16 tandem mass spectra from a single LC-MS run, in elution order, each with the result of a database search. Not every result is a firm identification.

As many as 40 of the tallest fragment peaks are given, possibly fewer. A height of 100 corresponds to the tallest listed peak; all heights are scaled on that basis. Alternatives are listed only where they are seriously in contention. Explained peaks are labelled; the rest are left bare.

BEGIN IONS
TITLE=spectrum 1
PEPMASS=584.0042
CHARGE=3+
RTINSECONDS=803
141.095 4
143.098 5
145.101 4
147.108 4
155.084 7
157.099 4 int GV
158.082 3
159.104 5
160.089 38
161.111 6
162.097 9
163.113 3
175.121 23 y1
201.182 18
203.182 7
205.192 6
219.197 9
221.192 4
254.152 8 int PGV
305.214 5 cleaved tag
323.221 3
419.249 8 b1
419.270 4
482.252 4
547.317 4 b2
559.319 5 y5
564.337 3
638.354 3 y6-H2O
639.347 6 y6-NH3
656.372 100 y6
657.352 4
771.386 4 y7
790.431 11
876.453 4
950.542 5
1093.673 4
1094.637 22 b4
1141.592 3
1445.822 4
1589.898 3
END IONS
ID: (itraq8)-NQK(itraq8)DPGVLDR (prob. 0.99)
Error: -5.0 ppm | Explained intensity: 51% | Residues the ladder does not order: G6-D9

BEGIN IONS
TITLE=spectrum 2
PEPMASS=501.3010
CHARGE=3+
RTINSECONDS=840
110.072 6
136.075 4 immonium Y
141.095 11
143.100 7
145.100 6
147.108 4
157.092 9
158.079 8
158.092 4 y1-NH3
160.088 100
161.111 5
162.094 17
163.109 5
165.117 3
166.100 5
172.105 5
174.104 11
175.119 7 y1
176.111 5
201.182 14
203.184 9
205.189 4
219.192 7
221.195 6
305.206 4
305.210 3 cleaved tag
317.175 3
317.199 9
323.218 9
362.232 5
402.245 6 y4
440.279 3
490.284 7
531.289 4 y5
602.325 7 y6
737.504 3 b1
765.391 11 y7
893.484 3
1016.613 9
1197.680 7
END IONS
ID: (itraq8)-K(itraq8)YAEAVGR (prob. 0.90)
Error: -4.1 ppm | Explained intensity: 14% | Residues the ladder does not order: A5-G7

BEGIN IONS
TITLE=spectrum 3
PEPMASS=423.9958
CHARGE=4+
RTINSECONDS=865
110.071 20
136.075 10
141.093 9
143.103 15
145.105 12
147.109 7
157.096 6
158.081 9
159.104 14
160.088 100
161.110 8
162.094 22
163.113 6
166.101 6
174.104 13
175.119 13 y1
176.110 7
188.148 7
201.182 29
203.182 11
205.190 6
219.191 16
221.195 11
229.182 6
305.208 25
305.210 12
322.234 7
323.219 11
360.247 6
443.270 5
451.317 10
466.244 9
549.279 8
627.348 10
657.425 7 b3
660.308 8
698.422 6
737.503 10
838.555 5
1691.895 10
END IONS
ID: (itraq8)-VRPPPPPADSVTR (prob. 0.55); (itraq8)-K(itraq8)TIQM(ox)GSFR as its M+1 isotope (prob. 0.05)
More than one sequence is compatible with the scan.

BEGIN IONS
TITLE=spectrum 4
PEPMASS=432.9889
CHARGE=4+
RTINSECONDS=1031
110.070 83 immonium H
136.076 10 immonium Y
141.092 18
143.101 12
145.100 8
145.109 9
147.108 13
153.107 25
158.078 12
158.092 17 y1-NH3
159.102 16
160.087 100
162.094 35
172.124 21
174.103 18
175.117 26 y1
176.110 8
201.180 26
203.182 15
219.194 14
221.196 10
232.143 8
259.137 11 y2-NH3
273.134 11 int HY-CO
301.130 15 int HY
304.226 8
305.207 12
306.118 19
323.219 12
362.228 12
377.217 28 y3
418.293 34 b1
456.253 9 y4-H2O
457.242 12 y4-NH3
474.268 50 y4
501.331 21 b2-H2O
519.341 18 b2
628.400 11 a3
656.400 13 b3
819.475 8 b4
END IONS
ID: (itraq8)-LTHYHEGLPTTR (prob. 0.99)
Error: +0.2 ppm | Explained intensity: 47% | Residues the ladder does not order: H5-L8

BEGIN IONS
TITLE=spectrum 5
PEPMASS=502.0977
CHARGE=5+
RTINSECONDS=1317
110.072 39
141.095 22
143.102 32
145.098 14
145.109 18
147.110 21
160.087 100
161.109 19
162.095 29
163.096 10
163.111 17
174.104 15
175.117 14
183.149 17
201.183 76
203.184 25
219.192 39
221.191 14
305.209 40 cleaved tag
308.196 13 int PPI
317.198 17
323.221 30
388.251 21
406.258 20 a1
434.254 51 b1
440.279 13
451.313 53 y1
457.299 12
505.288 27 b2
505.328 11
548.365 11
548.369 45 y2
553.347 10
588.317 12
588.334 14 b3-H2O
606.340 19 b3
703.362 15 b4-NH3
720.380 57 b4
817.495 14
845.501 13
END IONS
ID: (itraq8)-EATNPPIIQEEK(itraq8)PK(itraq8) (prob. 0.90)
Error: -2.0 ppm | Explained intensity: 34% | Residues the ladder does not order: P5-K12

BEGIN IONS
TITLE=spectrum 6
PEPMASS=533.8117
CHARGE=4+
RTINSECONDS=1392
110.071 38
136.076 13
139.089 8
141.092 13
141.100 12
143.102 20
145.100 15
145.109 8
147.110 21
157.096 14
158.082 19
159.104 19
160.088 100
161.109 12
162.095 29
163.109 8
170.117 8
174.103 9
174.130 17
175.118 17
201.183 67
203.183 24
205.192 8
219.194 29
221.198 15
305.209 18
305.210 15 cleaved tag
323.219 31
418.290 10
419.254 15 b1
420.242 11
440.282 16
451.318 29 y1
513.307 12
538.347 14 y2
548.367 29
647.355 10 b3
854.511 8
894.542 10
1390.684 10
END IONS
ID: (itraq8)-NDITGELK(itraq8)DSK(itraq8) (prob. 0.90)
Error: -3.6 ppm | Explained intensity: 11% | Residues the ladder does not order: D2-I3, T4-D9

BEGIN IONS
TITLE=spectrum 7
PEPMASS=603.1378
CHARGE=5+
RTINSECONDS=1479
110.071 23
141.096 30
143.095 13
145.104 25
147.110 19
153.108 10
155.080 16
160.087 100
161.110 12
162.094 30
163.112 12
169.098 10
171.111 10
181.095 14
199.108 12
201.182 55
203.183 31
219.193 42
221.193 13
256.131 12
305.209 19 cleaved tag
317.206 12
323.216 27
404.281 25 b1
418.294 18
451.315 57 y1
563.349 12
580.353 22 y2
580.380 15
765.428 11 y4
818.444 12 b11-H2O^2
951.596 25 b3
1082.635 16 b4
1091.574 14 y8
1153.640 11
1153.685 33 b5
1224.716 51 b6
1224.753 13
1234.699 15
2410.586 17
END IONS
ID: (itraq8)-VK(itraq8)DMAAPGTSSVPAPTAGNAEK(itraq8) (prob. 0.90)
Error: +0.0 ppm | Explained intensity: 31% | Residues the ladder does not order: K2-D3, P7-A14, P15-G18, N19-A20

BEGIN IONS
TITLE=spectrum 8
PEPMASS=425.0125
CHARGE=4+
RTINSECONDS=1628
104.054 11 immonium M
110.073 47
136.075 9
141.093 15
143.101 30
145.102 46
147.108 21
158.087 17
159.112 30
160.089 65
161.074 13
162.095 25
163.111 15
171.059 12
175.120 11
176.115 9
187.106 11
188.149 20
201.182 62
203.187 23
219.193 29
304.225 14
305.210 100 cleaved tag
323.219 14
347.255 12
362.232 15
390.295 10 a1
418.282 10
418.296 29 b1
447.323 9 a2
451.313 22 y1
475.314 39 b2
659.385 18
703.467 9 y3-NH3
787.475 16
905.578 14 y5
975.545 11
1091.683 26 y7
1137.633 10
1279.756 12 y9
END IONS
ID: (itraq8)-IGMSVNALRK(itraq8) (prob. 0.99)
Error: -4.1 ppm | Explained intensity: 31% | Residues the ladder does not order: S4-V5, N6-R9

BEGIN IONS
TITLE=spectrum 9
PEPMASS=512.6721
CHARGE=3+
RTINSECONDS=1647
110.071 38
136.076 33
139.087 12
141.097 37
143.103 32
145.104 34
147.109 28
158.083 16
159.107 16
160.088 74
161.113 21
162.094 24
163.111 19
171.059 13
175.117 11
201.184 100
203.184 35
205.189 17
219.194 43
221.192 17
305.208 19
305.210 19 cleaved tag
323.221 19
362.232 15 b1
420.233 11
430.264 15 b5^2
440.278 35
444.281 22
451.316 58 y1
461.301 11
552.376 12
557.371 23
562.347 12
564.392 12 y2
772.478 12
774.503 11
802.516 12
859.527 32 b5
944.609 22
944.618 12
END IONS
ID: (itraq8)-GDRIILLK(itraq8) (prob. 0.75); (itraq8)-RIVEGILK(itraq8) (prob. 0.10)
More than one sequence is compatible with the scan.

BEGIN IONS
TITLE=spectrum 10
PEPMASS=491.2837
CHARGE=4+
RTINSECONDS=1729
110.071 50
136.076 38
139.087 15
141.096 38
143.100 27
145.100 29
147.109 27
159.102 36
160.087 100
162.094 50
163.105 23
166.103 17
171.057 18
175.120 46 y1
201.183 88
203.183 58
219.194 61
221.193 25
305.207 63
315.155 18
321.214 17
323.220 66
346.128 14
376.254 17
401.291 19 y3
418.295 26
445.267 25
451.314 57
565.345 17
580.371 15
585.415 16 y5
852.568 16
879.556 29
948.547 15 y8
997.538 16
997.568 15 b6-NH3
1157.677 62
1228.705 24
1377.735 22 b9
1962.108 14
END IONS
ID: (itraq8)-RGQRPDFTDAIILR (prob. 0.90)
Error: -2.9 ppm | Explained intensity: 10% | Residues the ladder does not order: R1-D6, F7-D9, A10-I11

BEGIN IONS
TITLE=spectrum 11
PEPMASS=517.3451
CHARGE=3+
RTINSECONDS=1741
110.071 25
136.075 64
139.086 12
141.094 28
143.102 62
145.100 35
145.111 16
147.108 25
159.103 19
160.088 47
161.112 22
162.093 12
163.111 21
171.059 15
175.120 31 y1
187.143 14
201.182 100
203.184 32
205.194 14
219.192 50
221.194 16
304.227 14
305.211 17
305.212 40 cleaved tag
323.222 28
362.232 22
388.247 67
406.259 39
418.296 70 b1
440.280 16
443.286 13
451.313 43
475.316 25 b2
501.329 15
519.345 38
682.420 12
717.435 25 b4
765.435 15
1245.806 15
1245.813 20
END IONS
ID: (itraq8)-IGIEIIK(itraq8)R (prob. 0.90)
Error: -2.7 ppm | Explained intensity: 16% | Residues the ladder does not order: I3-E4, I5-K7

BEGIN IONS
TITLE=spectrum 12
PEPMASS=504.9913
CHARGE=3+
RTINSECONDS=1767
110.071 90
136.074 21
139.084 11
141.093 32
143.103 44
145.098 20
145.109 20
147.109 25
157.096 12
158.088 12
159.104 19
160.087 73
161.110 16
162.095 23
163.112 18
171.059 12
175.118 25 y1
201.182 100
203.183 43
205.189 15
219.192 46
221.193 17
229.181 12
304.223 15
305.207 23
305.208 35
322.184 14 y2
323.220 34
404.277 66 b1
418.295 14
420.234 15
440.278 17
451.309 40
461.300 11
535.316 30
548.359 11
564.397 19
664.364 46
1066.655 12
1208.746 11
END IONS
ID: (itraq8)-VLIK(itraq8)EFR (prob. 0.50); (itraq8)-LLK(itraq8)EVFR (prob. 0.35)
More than one sequence is compatible with the scan.

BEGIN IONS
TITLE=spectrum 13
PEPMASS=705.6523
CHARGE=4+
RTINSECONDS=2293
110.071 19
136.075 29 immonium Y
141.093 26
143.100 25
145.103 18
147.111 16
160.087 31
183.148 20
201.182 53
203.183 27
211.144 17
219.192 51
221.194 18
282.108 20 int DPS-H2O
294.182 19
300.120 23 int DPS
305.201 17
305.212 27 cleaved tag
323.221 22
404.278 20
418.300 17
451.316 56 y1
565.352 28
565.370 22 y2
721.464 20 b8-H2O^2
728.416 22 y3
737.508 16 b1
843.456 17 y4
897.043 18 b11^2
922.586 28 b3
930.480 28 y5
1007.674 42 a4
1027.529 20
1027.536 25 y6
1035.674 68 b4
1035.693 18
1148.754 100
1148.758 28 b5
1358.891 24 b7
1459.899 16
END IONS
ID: (itraq8)-K(itraq8)QGLLPLTFADPSDYNK(itraq8) (prob. 0.99)
Error: -6.9 ppm | Explained intensity: 46% | Residues the ladder does not order: Q2-G3, P6-L7, T8-D11

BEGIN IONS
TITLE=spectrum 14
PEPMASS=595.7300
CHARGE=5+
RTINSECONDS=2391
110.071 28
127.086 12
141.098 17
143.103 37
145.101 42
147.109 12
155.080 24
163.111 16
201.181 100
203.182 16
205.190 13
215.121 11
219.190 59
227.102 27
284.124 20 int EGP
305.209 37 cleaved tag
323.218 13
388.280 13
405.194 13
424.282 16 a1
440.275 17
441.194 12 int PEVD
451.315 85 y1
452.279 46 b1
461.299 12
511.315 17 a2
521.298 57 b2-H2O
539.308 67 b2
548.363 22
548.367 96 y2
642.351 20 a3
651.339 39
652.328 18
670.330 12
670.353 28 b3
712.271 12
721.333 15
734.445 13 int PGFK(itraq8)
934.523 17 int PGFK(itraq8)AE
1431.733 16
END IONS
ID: (itraq8)-FSMPGFK(itraq8)AEGPEVDVNLPK(itraq8) (prob. 0.90)
Error: -8.9 ppm | Explained intensity: 46% | Residues the ladder does not order: P4-L17

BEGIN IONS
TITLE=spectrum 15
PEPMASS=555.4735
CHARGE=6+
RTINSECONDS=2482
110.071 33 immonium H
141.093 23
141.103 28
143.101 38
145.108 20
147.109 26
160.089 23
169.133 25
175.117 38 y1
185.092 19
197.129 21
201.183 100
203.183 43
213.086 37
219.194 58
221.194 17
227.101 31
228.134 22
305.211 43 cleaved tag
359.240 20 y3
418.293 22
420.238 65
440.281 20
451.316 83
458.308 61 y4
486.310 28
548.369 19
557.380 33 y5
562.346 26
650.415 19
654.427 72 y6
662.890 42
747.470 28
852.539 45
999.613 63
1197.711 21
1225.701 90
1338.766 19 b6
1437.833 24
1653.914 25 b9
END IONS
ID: (itraq8)-K(itraq8)TFSHELSDFGLESTTGEVPVVAIR (prob. 0.90)
Error: +0.0 ppm | Explained intensity: 23% | Residues the ladder does not order: K1-E6, L7-D9, F10-V19, A23-I24
Looks chimeric with: (itraq8)-DK(itraq8)FPEVIINFPDPAQK(itraq8) [z=5] - y1 451.316, y3 650.415, y4 747.470, b2 852.539, b3 999.613, b5 1225.701

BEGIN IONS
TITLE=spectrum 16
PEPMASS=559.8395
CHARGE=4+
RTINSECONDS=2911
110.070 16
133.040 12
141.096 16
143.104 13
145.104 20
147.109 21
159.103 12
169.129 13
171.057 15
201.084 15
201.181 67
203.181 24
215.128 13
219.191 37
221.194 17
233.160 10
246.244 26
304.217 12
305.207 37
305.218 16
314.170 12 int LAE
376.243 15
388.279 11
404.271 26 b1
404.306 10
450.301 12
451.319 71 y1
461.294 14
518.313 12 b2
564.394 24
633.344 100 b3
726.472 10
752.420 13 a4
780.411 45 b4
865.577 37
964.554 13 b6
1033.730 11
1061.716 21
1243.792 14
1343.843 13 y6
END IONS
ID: (itraq8)-VNDFLAEIFK(itraq8)K(itraq8) (prob. 0.99)
Error: -4.7 ppm | Explained intensity: 34% | Residues the ladder does not order: E7-K10

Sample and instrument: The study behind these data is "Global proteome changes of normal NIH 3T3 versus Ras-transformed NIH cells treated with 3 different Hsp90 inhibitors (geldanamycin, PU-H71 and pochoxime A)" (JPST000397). In terms of species, the sample is from Mus musculus. Conditions of this sample: material: cultured fibroblast cells; time: 24 h treatment; medium: DMEM with 10% fetal bovine serum; mixed in run: normal NIH-3T3 and Ras-transformed NIH-3T3 cells treated with vehicle (DMSO), geldanamycin, PU-H71 or pochoxime A. Enzymatic digestion was performed using trypsin. These spectra were measured on TripleTOF 5600.